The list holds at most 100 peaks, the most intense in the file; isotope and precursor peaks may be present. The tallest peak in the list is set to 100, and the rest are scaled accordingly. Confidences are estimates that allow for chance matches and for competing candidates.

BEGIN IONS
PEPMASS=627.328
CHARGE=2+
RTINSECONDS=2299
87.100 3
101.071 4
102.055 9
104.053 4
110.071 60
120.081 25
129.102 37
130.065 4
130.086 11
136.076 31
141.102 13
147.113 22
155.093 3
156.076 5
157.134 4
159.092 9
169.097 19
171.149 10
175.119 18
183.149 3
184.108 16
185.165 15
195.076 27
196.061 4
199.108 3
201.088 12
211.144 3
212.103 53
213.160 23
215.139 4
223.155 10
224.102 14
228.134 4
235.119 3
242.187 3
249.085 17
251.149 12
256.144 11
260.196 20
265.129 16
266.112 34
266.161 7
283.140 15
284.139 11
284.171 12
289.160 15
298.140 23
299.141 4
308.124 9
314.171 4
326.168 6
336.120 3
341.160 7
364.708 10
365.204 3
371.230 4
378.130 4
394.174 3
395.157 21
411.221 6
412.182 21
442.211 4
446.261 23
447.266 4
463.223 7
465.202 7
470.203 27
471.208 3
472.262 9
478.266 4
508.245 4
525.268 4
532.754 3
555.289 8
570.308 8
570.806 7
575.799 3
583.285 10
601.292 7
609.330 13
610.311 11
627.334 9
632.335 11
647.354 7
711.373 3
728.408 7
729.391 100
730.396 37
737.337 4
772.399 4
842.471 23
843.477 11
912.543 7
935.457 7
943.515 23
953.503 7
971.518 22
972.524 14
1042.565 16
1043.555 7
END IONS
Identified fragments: y1 at 147.11, y2 at 260.20, y4 at 446.26, y5 at 632.34, y6 at 729.39, y7 at 842.47, y8 at 971.52, y9 at 1042.57, y10²⁺ at 570.31, b2 at 212.10, b3 at 283.14, b4 at 412.18, b5 at 525.27, y1-H2O at 129.10, y1-NH3 at 130.09, y2-H2O at 242.19, y3-H2O at 371.23, y8-H2O at 953.50, b2-NH3 at 195.08, b3-H2O at 265.13, b3-NH3 at 266.11, b4-H2O at 394.17, b4-NH3 at 395.16, b5-NH3 at 508.25, a2 at 184.11, internal-PA-CO at 141.10, internal-PA at 169.10, internal-LP-CO at 183.15, internal-AE at 201.09, internal-LP at 211.14, internal-PW-CO at 256.14, internal-PW at 284.14, internal-PAE at 298.14, internal-AEL at 314.17, internal-PWG at 341.16, internal-PAEL at 411.22, internal-PWGE at 470.20, internal-PWGEL at 583.29, immonium E at 102.06, immonium W at 159.09, internal-PAE M+1 at 299.14, y4 M+1 at 447.27, internal-PWGE M+1 at 471.21, y10²⁺ M+1 at 570.81, y6 M+1 at 730.40, y7 M+1 at 843.48, y8 M+1 at 972.52
Possible identities:
1. NPAELPWGELK: 0.99
Formula: C58H88N14O17
Calculated monoisotopic mass: 1252.6452 Da
Bond coverage: 9 of 10
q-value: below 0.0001
Observed mass: 1252.641 Da

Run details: Enzyme: trypsin. Data were collected on Q Exactive.